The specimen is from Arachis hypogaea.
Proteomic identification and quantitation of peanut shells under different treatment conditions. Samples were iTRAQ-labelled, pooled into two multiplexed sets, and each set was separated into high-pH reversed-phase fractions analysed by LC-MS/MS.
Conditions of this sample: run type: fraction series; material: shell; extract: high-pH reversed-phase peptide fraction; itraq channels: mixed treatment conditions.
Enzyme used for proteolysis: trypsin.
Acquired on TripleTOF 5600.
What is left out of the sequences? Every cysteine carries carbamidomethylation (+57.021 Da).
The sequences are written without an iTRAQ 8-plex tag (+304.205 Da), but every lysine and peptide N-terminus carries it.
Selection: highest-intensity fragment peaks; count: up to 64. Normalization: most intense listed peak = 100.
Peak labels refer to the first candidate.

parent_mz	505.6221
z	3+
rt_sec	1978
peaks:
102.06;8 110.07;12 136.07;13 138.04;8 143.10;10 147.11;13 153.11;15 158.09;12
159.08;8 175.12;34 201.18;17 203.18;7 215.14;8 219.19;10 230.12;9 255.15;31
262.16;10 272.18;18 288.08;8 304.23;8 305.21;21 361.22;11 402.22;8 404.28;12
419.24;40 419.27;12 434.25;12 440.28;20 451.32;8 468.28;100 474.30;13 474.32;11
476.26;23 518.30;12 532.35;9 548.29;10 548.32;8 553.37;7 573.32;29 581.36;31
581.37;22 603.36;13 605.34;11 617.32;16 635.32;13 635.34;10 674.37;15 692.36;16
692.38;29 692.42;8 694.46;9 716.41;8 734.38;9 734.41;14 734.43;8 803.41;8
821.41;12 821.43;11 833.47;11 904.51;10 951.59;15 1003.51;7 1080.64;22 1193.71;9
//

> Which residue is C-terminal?
Arginine, written R.

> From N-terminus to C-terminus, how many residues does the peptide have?
The peptide is 10 residues long.

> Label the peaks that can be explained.
| m/z | ion |
|---|---|
| 175.12 | y(1) |
| 272.18 | y(2) |
| 419.24 | y(3) |
| 518.30 | y(4) |
| 605.34 | y(5) |
| 692.38 | y(6) |
| 821.41 | y(7) |
| 468.28 | b(1) |
| 581.36 | b(2) |
| 694.46 | b(3) |
| 158.09 | y(1)-NH3 |
| 255.15 | y(2)-NH3 |
| 402.22 | y(3)-NH3 |
| 674.37 | y(6)-H2O |
| 803.41 | y(7)-H2O |
| 440.28 | a(1) |
| 553.37 | a(2) |
| 102.06 | immonium E |
| 136.07 | immonium Y |
| 305.21 | intact tag |

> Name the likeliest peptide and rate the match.
YILESSVFPR (prob. 99%)

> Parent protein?
Caffeoyl-CoA O-methyltransferase (Ahy_B02g060340, A0A445AIC6), residues 23 to 32 (shared; other genes: 1).